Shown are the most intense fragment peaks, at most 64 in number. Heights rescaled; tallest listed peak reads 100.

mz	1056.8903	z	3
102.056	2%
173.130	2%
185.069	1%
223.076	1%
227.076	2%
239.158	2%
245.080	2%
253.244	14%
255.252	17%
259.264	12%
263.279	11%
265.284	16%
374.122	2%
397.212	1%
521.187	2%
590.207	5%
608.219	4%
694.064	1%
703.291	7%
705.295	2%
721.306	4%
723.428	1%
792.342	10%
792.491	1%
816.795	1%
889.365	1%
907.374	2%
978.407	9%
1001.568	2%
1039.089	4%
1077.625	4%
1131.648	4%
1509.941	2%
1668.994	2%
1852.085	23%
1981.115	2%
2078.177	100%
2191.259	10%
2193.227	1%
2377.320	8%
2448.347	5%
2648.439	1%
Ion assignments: 723.43 [y4], 1077.63 [y8], 1509.94 [y9], 1852.09 [y13], 1981.12 [y14], 2078.18 [y15], 2191.26 [y16], 1131.65 [y17^2+], 2377.32 [y18], 2448.35 [y19], 2648.44 [y21], 245.08 [b2], 374.12 [b3], 521.19 [b4], 608.22 [b5], 721.31 [b6], 792.34 [b7], 907.37 [b8], 978.41 [b9], 590.21 [b5-H2O], 703.29 [b6-H2O], 889.37 [b8-H2O], 102.06 [a1], 397.21 [int. DALP]
Candidates, best first:
  [+42.0106]-SDEFSLADALPEPSSAK[+304.2071]PSAVSNAK[+304.2071] [99%]
Modifications: acetylation on the N-terminus, a TMTpro tag on K17 and a TMTpro tag on K25
Calculated mass: 3167.6483 Da
Explained intensity: 70%
Bond coverage: 14 of 24
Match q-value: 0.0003
Protein's organism: Cricetulus griseus
Precursor neutral mass: 3167.649 Da
Stretches of unproven order: S1-D2, P13-A16, P18-V21, S22-K25

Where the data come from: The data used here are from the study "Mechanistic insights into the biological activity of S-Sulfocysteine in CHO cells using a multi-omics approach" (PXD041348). The sample was sourced from Cricetulus griseus. The sample: run type: fraction series; strain: CHO-K1 GS; material: cells; extract: tryptic peptides, high pH reversed-phase fraction; fraction: fraction 2. Peptides were produced with trypsin as the protease. Instrument used: timsTOF Pro.